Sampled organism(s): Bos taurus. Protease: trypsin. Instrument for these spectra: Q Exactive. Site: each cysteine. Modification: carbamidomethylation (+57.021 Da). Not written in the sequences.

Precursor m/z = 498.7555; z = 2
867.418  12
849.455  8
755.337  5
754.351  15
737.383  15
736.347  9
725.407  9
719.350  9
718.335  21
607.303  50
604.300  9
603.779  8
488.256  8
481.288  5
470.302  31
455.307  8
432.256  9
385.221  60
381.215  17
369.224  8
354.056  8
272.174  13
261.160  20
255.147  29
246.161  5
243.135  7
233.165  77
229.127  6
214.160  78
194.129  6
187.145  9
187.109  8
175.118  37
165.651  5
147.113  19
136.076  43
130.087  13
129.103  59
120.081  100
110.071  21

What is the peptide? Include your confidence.
FLEPEFSK (0.95)

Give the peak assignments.
147.11,y1+
381.22,y3+
607.30,y5+
736.35,y6+
261.16,b2+
129.10,y1-H2O+
130.09,y1-NH3+
718.34,y6-H2O+
233.17,a2+
120.08,immonium F